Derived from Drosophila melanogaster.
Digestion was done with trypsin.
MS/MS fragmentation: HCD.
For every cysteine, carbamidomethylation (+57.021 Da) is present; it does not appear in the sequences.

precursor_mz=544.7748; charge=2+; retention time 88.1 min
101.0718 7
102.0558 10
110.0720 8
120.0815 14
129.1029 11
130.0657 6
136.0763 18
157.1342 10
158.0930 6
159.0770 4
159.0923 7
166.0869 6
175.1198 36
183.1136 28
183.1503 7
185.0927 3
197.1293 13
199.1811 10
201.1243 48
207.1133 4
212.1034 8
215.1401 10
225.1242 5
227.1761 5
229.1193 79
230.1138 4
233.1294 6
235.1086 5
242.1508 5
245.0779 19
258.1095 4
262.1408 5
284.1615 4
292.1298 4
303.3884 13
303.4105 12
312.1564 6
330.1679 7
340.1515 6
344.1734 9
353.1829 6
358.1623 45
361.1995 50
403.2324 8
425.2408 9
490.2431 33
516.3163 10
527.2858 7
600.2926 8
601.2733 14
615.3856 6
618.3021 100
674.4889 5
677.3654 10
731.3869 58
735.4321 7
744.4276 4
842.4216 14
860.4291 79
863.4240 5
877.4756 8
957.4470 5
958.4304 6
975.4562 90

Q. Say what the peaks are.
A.
101.0718  imm(Q)
102.0558  imm(E)
158.0930  y_1-NH3
159.0923  imm(W)
175.1198  y_1
201.1243  a_2
229.1193  b_2
230.1138  int(QE-CO)
242.1508  int(IQ)
245.0779  int(DE)
258.1095  int(QE)
330.1679  a_3
340.1515  b_3-H2O
344.1734  y_2-NH3
358.1623  b_3
361.1995  y_2
490.2431  y_3
600.2926  y_4-H2O
601.2733  y_4-NH3
618.3021  y_4
731.3869  y_5
842.4216  y_6-H2O
860.4291  y_6
957.4470  y_7-H2O
958.4304  y_7-NH3
975.4562  y_7

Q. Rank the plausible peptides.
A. LDEIQEWR
Confidence: very high, 99%
Other candidates: nothing close